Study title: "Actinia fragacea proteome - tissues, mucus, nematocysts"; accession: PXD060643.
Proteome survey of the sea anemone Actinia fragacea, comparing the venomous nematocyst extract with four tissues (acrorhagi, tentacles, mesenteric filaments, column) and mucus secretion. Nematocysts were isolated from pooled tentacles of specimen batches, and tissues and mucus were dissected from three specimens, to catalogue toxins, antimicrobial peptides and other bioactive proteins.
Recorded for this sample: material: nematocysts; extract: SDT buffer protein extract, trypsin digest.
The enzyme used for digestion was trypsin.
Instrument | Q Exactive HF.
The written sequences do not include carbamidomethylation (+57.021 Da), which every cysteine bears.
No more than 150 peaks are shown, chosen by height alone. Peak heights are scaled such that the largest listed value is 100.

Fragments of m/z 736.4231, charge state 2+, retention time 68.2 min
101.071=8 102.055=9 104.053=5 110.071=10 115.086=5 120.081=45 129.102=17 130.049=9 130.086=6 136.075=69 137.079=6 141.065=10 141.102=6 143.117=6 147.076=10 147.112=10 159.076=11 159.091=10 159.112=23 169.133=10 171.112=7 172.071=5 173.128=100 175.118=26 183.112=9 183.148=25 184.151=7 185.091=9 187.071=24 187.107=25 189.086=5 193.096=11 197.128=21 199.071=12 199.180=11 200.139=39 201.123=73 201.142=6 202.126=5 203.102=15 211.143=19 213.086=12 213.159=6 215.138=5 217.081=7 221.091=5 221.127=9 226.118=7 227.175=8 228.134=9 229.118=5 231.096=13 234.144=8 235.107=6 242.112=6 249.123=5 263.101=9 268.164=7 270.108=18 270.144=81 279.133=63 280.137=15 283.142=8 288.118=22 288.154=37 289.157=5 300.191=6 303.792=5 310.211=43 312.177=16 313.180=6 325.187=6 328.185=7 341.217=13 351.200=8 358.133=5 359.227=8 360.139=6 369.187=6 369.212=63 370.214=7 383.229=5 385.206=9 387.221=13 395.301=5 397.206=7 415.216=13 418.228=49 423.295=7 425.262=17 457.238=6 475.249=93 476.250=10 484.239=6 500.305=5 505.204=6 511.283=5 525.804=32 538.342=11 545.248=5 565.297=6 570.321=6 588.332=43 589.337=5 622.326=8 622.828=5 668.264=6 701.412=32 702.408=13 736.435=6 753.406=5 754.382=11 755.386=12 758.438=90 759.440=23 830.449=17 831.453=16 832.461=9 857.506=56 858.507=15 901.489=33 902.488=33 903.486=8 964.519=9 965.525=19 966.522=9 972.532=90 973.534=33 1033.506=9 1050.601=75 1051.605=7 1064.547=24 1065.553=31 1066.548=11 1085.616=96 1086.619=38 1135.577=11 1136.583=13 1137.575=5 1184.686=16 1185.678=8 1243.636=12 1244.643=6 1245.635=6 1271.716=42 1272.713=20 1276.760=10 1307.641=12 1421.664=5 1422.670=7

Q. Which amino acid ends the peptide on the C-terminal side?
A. Lysine, symbol K.

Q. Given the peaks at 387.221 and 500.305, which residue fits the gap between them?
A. A gap of 113.084 fits leucine or isoleucine (L/I), residue mass 113.084.

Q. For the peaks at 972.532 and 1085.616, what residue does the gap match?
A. The difference is 113.084, which corresponds to leucine or isoleucine (L/I), residue mass 113.084.

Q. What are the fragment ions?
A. 129.102: y1-H2O, 130.086: y1-NH3, 143.117: int(GL-CO), 147.112: y1, 159.112: int(SV-CO), 171.112: int(GL), 173.128: a2, 183.112: b2-H2O, 185.091: int(PS), 187.107: int(SV), 199.180: int(LL-CO), 201.123: b2, 202.126: b2 13C, 213.159: int(VI), 227.175: int(LL), 229.118: int(ID), 234.144: y2, 242.112: int(GPS), 268.164: int(LGP), 270.144: b3-H2O, 288.154: b3, 289.157: b3 13C, 300.191: int(LSV), 328.185: int(VID), 341.217: int(GLLG), 359.227: a4, 369.212: b4-H2O, 370.214: b4-H2O 13C, 385.206: int(IDVG), 387.221: b4, 415.216: int(SVID), 418.228: y4, 457.238: y5-H2O, 475.249: y5, 476.250: y5 13C, 500.305: b5, 570.321: y6-H2O, 588.332: y6, 589.337: y6 13C, 701.412: y7, 753.406: b8-H2O, 758.438: y8, 759.440: y8 13C, 857.506: y9, 858.507: y9 13C, 972.532: y10, 973.534: y10 13C, 1085.616: y11, 1086.619: y11 13C, 1184.686: y12, 1271.716: y13, 1272.713: y13 13C

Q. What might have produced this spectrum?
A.
1. SLSVIDVGLLGPSSK - very strong, 99%

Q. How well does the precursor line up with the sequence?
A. The theoretical m/z is 736.4220, which gives an error of +1.6 ppm.